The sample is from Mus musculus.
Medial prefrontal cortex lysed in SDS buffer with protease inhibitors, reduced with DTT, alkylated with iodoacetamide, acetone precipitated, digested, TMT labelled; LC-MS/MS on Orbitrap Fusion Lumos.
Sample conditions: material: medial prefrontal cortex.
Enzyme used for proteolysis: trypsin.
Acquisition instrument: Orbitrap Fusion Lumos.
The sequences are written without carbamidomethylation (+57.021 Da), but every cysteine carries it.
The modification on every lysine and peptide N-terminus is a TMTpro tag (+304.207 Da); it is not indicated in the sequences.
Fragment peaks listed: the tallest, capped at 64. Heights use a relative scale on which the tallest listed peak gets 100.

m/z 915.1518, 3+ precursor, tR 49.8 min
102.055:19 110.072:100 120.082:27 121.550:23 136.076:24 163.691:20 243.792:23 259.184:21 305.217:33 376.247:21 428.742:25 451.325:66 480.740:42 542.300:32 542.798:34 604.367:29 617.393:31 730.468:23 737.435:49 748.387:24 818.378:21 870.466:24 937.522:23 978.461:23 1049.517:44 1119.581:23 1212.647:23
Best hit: AENETEALGQLAFQEAPPGTLPR
Match confidence: 90%
Alternative assignments: n/a
Modifications: only the fixed ones
Formula: C114[13C]7H192N30[15N]2O40
Precursor error: +6.8 ppm
Matched intensity: 29%
Bond coverage: 5 of 22
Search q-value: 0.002
Observed mass: 2742.434 Da
Order taken from the database: A1-E4, T5-A7, L8-A12, F13-Q14, E15-A16, P17-R23
Peaks accounted for: 102.055 = imm E | 120.082 = imm F | 305.217 = intact tag | 737.435 = y7 | 748.387 = b4 | 937.522 = y9 | 1049.517 = b7 | 1212.647 = y11